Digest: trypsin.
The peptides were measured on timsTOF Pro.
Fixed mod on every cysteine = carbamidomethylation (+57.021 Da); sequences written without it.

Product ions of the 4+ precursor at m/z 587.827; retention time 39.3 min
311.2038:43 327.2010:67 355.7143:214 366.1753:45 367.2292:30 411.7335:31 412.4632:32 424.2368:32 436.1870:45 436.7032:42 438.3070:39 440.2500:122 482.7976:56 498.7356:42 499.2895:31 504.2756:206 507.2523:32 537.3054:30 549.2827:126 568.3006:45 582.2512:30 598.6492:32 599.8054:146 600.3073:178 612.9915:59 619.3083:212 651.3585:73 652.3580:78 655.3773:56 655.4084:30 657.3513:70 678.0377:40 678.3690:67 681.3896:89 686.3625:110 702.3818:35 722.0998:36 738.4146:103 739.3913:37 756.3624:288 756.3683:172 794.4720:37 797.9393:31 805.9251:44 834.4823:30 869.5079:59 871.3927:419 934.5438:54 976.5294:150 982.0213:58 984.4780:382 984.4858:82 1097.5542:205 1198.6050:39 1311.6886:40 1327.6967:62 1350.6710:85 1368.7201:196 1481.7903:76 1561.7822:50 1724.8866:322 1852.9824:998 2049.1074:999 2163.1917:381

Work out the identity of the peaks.
mz,ion
504.2756,y4
619.3083,y5
756.3624,y6
871.3927,y7
984.4780,y8
1097.5542,y9
549.2827,y9^2+
1198.6050,y10
599.8054,y10^2+
1311.6886,y11
1368.7201,y12
1481.7903,y13
1724.8866,y15
1852.9824,y16
976.5294,y17^2+
651.3585,y17^3+
2049.1074,y18
366.1753,internal LDH
438.3070,internal IPVK
440.2500,internal PVKD
600.3073,y10^2+ 13C

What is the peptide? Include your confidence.
SVIPVKDQLGLTLLDHDETVR, secure

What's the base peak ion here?
m/z 2049.1074, ion y18, the last 18 residues (PVKDQLGLTLLDHDETVR), charge 1+.